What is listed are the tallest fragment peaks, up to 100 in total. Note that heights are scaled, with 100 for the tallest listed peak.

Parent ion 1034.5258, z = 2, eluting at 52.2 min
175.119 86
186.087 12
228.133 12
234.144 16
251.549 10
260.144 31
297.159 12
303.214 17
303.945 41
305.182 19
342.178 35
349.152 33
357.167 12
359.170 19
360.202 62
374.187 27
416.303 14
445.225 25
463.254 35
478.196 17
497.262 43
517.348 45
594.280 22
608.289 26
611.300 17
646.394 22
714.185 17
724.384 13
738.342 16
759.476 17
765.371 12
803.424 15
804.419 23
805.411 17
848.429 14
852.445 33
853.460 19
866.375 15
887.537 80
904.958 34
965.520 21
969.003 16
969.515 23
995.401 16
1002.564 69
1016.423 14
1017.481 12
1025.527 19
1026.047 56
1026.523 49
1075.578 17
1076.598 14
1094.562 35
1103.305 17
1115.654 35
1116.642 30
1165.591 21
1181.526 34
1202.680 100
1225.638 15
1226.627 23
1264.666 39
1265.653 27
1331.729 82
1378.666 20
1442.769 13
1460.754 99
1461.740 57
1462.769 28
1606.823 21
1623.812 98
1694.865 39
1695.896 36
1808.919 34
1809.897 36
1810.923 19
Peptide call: MKNAYEESLDQLETLKR
Assignment confidence: firm, 99%
Mods: none | Chemical formula: C88H146N24O31S | Share of listed intensity explained: 51% | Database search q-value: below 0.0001 | Protein's organism: Mus musculus | Measured neutral mass: 2067.037 Da | Stretches of unproven order: none
Fragment annotation: [(175.119, "y1"), (186.087, "int NA"), (260.144, "b2"), (303.214, "y2"), (349.152, "int NAY"), (374.187, "b3"), (416.303, "y3"), (445.225, "b4"), (478.196, "int NAYE"), (517.348, "y4"), (608.289, "b5"), (646.394, "y5"), (759.476, "y6"), (803.424, "y13-H2O(2+)"), (866.375, "b7"), (887.537, "y7"), (904.958, "y15(2+)"), (969.003, "y16(2+)"), (1002.564, "y8"), (1025.527, "p-H2O(2+)"), (1115.654, "y9"), (1181.526, "b10"), (1202.680, "y10"), (1331.729, "y11"), (1442.769, "y12-H2O"), (1460.754, "y12"), (1606.823, "y13-NH3"), (1623.812, "y13"), (1694.865, "y14"), (1808.919, "y15")]
Likely interfering peptide: RSDTGLYSITAVNNLGTASK, 2+, precursor 1034.53. Ions: y2 234.144, y3 305.182, b3 359.170, y5 463.254, y11 1075.578, b11 1165.591, b12 1264.666

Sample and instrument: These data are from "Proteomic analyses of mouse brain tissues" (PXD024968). Origin (species): Mus musculus. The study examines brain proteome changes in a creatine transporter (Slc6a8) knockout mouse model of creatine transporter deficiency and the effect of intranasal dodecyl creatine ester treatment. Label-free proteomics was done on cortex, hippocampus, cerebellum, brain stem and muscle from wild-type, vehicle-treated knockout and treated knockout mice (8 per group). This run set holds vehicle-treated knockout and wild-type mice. Proteolysis was carried out with trypsin. The mass spectrometer used was Q Exactive HF, with HCD as the fragmentation method.